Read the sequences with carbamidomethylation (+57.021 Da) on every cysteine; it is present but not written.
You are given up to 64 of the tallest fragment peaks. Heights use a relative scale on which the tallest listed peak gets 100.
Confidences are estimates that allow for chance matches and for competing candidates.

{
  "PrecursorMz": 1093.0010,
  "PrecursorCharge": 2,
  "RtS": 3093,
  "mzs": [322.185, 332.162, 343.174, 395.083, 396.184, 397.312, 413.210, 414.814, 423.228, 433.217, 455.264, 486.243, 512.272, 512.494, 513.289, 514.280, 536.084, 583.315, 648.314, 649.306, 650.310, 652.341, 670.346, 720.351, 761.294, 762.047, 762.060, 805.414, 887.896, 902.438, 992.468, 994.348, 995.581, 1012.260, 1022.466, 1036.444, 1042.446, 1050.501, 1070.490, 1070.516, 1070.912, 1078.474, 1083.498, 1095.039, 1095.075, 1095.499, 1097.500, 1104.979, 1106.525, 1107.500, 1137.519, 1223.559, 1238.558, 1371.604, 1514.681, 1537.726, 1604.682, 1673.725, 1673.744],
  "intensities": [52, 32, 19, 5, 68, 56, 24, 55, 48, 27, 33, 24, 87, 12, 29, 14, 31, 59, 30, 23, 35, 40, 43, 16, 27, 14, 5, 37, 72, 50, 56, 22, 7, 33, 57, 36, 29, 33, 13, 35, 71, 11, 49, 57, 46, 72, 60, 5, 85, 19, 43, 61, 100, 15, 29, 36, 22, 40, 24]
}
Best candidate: AAQAAVASYNMGSDSLYYFR
ID confidence: about even
Close rivals: AAQAAVASYNMGSNSLYYFR selected as M+1 [less likely]
More than one sequence is compatible with the scan.
Identified fragments under the best match:
322.185  y2
396.184  b5-NH3
413.210  b5
583.315  b7
648.314  y4
652.341  b8-H2O
670.346  b8
1050.501  y8
1107.500  y9
1238.558  y10
1537.726  b16
1673.725  y14

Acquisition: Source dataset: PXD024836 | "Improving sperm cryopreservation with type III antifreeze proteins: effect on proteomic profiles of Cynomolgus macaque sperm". Sample conditions: organism: Macaca fascicularis; material: sperm. Proteins were subjected to digestion with trypsin. Tandem mass spectra were obtained on timsTOF Pro.